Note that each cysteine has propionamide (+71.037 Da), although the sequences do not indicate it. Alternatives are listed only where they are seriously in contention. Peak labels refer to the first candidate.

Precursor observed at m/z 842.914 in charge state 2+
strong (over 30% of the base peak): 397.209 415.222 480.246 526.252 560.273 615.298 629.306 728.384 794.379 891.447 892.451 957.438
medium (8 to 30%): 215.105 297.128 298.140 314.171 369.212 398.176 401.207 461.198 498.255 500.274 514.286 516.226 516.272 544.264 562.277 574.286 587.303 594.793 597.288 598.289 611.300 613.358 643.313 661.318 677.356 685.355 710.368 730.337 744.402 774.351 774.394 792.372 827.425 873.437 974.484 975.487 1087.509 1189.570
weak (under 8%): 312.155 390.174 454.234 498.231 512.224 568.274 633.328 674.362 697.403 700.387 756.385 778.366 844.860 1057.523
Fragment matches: 728.384 -> b7, 615.298 -> b6, 794.379 -> y7, 957.438 -> y8, 397.209 -> b4-H2O, 526.252 -> b5-H2O, 891.447 -> b8, 415.222 -> b4, 498.255 -> int(PEAVT), 873.437 -> b8-H2O, 544.264 -> b5, 710.368 -> b7-H2O, 297.128 -> y2, 314.171 -> b3, 215.105 -> b2, 597.288 -> b6-H2O, 298.140 -> int(PEA), 587.303 -> a6, 401.207 -> int(VTEA), 398.176 -> y3, 516.272 -> a5, 700.387 -> a7, 568.274 -> y5
Top candidate: DVVTEAIYPEAVTMF
Estimated confidence: secure
Modifications: none; Cleavages seen: 10 of 14; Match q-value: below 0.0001; Source protein: Serine/threonine-protein phosphatase 2A 56 kDa regulatory subunit delta isoform (PPP2R5D, Q14738); Termini: one end was not made by the enzyme; Order taken from the database: D1-V2, P9-E10, A11-V12, M14-F15

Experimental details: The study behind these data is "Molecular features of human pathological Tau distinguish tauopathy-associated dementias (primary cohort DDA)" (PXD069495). The origin of the sample is Homo sapiens. Conditions of this sample: material: cerebral cortex; clinical group: chronic traumatic encephalopathy; extract: sarkosyl-insoluble fraction. The proteins underwent trypsin digestion. For these measurements the instrument was timsTOF Pro.